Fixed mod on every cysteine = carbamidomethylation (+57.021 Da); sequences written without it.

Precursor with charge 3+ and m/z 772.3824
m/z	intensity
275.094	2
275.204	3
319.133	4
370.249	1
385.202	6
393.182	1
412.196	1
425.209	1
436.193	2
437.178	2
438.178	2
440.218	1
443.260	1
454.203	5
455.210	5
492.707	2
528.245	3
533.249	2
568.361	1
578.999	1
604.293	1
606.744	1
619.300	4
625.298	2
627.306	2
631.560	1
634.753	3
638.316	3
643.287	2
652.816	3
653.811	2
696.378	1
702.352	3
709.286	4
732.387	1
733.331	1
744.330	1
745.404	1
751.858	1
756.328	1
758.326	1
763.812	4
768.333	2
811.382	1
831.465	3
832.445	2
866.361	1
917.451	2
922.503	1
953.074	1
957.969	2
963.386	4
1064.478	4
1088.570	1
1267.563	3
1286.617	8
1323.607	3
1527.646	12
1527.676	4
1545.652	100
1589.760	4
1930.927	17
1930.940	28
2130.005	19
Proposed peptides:
1) AIAEPMLGEVGEDATVINDDKK 90%
Modified residues: none; Chemical formula: C98H163N25O37S; Calculated mass: 2314.1362 Da; Precursor error: -4.7 ppm; Share of listed intensity explained: 21%; Bond coverage: 9 of 21; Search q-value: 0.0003; Precursor neutral mass: 2314.125 Da; Cleavage: one end was not made by the enzyme; Order not fixed by the main ion series: A1-E4, M6-L7, G8-E9, G11-T15, N18-D20
Ion assignments:
y2+	275.20
b4+	385.20
int PMLGE	528.25
y5+	619.30
y12++	652.82
y13++	702.35
y6+	732.39
y7+	831.47
y17++	917.45
y12-H2O+	1286.62
y15+	1589.76
y18+	1930.94

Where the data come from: Proteins were proteolysed with trypsin.